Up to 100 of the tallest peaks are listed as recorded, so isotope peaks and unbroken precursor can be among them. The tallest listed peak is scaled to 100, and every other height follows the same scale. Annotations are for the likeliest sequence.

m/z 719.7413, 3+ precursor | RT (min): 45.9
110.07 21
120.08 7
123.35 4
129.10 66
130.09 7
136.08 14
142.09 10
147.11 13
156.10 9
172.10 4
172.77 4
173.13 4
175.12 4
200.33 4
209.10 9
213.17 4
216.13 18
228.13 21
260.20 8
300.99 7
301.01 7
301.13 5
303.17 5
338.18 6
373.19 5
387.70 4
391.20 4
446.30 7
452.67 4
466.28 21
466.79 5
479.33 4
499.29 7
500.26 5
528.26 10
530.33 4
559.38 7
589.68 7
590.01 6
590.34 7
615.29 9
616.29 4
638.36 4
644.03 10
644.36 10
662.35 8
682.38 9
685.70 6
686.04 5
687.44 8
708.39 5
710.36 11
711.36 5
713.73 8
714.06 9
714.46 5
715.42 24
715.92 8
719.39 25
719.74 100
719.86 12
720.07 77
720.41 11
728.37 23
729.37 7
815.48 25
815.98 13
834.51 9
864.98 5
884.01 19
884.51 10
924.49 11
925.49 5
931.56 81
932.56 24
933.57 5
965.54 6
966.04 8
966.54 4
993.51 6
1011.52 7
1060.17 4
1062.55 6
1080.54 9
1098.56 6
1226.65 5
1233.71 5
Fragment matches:
147.11 y1
260.20 y2
446.30 y3
559.38 y4
687.44 y5
834.51 y6
931.56 y7
466.28 y7++
530.33 y8++
1233.71 y10
715.42 y12++
815.48 y14++
884.01 y15++
589.68 y15+++
965.54 y16++
644.03 y16+++
228.13 b2
391.20 b3
528.26 b4
615.29 b5
728.37 b6
924.49 b8
1011.52 b9
1098.56 b10
1226.65 b11
662.35 b12++
129.10 y1-H2O
130.09 y1-NH3
373.19 b3-H2O
710.36 b6-H2O
993.51 b9-H2O
1080.54 b10-H2O
500.26 a4
713.73 precursor-H2O+++
719.74 precursor+++
216.13 internal SK
301.13 internal YH
303.17 internal SSK
338.18 internal HSL
499.29 internal PVSSK
110.07 imm(H)
120.08 imm(F)
136.08 imm(Y)
466.79 y7++ M+1
590.01 y15+++ M+1
590.34 y15+++ M+2
616.29 b5 M+1
644.36 y16+++ M+1
711.36 b6-H2O M+1
714.06 precursor-H2O+++ M+1
715.92 y12++ M+1
720.07 precursor+++ M+1
720.41 precursor+++ M+2
729.37 b6 M+1
815.98 y14++ M+1
884.51 y15++ M+1
925.49 b8 M+1
932.56 y7 M+1
933.57 y7 M+2
966.04 y16++ M+1
966.54 y16++ M+2
Possible peptides:
  LNYHSLPVSSKPFQIK[Carboxymethyl]LK (confidence 75%)

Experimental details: Sample from Frankliniella sp. BIOUG14947-G11. Sample conditions: material: whole insect; extract: anti-lactyllysine immunoaffinity enrichment. Proteolysis was carried out with trypsin. The spectra come from Q Exactive HF, and fragmentation was by HCD.